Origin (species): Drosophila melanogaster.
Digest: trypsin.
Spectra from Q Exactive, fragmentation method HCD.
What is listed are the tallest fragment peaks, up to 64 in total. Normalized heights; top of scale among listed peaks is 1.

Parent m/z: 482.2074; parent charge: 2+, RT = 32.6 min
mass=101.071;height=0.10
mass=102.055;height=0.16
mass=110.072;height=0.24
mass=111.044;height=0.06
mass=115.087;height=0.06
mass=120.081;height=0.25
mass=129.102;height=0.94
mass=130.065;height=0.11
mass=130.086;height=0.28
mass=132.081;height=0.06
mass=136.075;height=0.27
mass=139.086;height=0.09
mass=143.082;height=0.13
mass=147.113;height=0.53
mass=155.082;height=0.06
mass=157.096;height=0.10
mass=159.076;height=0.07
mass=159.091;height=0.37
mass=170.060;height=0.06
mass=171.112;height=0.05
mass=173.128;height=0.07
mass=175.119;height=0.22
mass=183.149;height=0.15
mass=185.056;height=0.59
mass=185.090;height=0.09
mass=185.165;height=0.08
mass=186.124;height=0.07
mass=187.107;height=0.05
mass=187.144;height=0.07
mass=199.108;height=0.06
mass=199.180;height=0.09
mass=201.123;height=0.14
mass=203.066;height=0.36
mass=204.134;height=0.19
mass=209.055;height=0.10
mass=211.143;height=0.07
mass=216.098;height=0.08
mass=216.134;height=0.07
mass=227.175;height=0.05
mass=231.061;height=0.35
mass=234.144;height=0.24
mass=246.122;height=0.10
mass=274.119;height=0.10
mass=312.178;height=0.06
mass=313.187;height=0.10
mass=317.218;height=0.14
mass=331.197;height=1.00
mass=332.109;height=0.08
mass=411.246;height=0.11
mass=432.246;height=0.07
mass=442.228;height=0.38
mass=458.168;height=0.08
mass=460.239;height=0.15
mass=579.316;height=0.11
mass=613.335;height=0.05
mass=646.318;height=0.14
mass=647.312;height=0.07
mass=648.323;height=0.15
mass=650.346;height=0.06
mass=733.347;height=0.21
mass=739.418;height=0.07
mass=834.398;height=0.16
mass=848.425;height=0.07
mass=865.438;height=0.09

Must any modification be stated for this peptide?
No.

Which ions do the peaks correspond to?
y1 = 147.113, y2 = 234.144, y3 = 331.197, y4 = 460.239, y5 = 646.318, y6 = 733.347, b2 = 231.061, y1-H2O = 129.102, y1-NH3 = 130.086, y2-H2O = 216.134, y3-H2O = 313.187, y4-H2O = 442.228, a2 = 203.066, immonium E = 102.055, immonium W = 159.091

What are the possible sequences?
- DDSWEPSK (confidence 99%)

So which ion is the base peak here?
The peak at m/z 331.197 is the ion y3, which here means the last 3 residues (PSK), charge 1+.

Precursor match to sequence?
The calculated m/z equals 482.2063; accordingly, the error equals +2.2 ppm.